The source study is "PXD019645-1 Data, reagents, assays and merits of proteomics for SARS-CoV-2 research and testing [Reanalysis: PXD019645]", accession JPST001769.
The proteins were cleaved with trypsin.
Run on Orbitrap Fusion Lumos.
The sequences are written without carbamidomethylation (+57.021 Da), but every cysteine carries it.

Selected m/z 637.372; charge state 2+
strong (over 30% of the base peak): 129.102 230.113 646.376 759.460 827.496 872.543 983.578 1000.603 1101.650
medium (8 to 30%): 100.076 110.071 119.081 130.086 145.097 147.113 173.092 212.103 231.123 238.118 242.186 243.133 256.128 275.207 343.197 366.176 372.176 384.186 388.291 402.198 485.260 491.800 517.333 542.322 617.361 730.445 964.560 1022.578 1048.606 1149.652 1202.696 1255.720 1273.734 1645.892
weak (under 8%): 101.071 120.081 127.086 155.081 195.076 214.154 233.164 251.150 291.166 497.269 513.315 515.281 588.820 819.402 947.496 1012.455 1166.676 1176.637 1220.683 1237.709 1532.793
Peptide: ATTQILEELKK [firm]
Explained intensity: 71%
Bond coverage: 10 of 10
Precursor neutral mass: 1272.729 Da
Order not shown by the fragments: none
Annotation:
101.071	imm(Q)
129.102	y1-H2O
130.086	y1-NH3
145.097	a2
147.113	y1
155.081	b2-H2O
173.092	b2
212.103	internal-TQ-H2O
230.113	internal-TQ
242.186	internal-LK
243.133	internal-LE
256.128	b3-H2O
275.207	y2
343.197	internal-TQI
372.176	internal-LEE
384.186	b4-H2O
388.291	y3
402.198	b4
485.260	internal-ILEE
491.800	y8-H2O 2+
497.269	b5-H2O
515.281	b5
517.333	y4
542.322	y9-H2O 2+
646.376	y5
759.460	y6
872.543	y7
983.578	y8-NH3
1000.603	y8
1101.650	y9
1202.696	y10
1273.734	precursor